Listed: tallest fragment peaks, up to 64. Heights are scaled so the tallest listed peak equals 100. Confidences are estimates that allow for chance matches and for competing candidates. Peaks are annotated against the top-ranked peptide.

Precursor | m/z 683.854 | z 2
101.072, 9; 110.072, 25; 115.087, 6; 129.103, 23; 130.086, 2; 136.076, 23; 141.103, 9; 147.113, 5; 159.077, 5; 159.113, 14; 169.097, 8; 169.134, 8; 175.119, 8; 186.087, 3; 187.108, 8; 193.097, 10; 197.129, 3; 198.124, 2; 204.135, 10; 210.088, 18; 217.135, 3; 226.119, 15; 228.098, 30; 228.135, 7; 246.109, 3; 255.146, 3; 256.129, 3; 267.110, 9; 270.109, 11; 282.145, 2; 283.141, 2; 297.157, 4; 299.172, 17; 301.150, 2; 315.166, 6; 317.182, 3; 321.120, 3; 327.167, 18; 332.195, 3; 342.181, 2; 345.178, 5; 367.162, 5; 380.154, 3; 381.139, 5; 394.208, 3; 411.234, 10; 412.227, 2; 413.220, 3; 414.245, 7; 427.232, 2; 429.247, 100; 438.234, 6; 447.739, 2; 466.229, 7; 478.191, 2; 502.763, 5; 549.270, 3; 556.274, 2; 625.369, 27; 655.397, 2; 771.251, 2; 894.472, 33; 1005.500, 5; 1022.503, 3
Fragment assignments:
immonium Q 101.072
y1-H2O 129.103
y1-NH3 130.086
y1 147.113
b2 159.077
internal PV-CO 169.134
internal QG 186.087
y2-NH3 187.108
internal PV 197.129
internal QP-CO 198.124
y2 204.135
internal QP 226.119
b3-H2O 228.098
internal VQ 228.135
b3 246.109
internal PGD 270.109
internal QPG 283.141
y3-NH3 315.166
a4 317.182
b4-H2O 327.167
y3 332.195
b4 345.178
internal PGDP 367.162
y4-H2O 411.234
y4 429.247
y9^2+ 447.739
internal PGDPV 466.229
y10-H2O^2+ 502.763
y6 625.369
y9 894.472
y10-NH3 1005.500
Leading candidate: ASSVQPGDPVPQGK (prob. 99%)
Modified residues: none; Elemental formula: C58H95N17O21; Theoretical neutral mass: 1365.6888 Da; Explained intensity: 64%; Bond coverage: 9 of 13; Order not fixed by the main ion series: A1-S2, P6-D8, P9-V10

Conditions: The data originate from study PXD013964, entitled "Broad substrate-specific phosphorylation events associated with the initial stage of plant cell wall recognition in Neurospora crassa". The origin of the sample is Neurospora crassa. Experimental condition: strain: FGSC 2489; genotype: wild type; medium: Vogel's salts, pre-grown on 2% sucrose; treatment: D-xylose; dose: 2 mM; time: 2 minute. Digest: trypsin. MS/MS acquired on Q Exactive.